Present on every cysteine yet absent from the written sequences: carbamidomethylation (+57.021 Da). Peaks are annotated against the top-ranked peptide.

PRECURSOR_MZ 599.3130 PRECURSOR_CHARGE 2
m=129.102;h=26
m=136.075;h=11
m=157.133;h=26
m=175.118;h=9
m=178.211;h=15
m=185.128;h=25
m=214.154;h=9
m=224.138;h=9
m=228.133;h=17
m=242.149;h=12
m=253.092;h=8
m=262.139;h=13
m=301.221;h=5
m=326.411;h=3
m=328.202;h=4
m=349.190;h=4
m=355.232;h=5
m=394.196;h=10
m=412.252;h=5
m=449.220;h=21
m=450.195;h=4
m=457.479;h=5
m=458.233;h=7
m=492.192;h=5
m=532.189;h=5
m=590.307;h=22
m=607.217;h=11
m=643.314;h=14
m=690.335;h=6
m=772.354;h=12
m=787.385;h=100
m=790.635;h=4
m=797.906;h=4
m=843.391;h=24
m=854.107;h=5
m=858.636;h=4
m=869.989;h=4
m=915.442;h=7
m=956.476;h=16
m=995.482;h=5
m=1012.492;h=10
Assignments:
  175.12 y1 +R
  458.23 y4 +PAD
  643.31 y6 +AN
  772.35 y7 +E
  843.39 y8 +A
  956.48 y9 +I
  242.15 b2 +QL
  355.23 b3 +I
  224.14 b2-H2O
  214.15 a2
  590.31 p-H2O++
Suggested sequence: QLIAEANPADR
Probability correct: 99%
Theoretical neutral mass: 1196.6149 Da; Error: -2.9 ppm; Share of listed intensity explained: 27%; Bond coverage: 6 of 10; Taxon: Mycolicibacterium smegmatis; Neutral mass: 1196.611 Da; Order not shown by the fragments: Q1-L2, A6-N7, P8-D10
Likely interfering peptide: IAVQPGGCAGLR [z=2] - b2 185.13, b4 412.25, y7 690.34, y8 787.39, y9 915.44

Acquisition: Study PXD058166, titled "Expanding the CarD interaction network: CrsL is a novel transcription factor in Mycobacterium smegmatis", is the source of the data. The sample is from Mycolicibacterium smegmatis. Sample details: material: cells; genotype: CarD-FLAG; treatment: anhydrotetracycline induction; dose: 1 ng/mL anhydrotetracycline; time: stationary phase (24 h); medium: Middlebrook 7H9 with 0.2% glycerol and 0.05% Tween 80; extract: anti-FLAG immunoprecipitation eluate. Peptides were produced with trypsin as the protease. Fragmentation by HCD; spectra measured on Orbitrap Fusion Lumos.